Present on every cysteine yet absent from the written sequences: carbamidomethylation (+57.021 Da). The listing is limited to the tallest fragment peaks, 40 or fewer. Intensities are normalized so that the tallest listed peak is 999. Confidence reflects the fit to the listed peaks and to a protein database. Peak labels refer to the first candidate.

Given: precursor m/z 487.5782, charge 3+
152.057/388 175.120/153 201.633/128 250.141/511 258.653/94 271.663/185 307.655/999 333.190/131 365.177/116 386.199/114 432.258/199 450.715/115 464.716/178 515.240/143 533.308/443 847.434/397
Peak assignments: y1 (175.120); y3 (333.190); y4 (432.258); y5 (533.308); y8 (847.434); b4++ (250.141); b5++ (307.655); b8++ (464.716); b9++ (515.240)
Possible identities: {"RRADDNAETVASR": "99%"}
Calculated monoisotopic mass: 1459.7128 Da; Matched intensity: 73%; Bond coverage: 6 of 12; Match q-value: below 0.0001; Species: Ruegeria pomeroyi; Observed mass: 1459.713 Da

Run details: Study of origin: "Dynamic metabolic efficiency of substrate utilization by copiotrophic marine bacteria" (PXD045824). The study covers Alteromonas macleodii and Ruegeria pomeroyi DSS-3. The sample: strain: DSS-3; material: cells; medium: acetate. The peptides result from digestion with trypsin. Analysis was carried out on Orbitrap Fusion.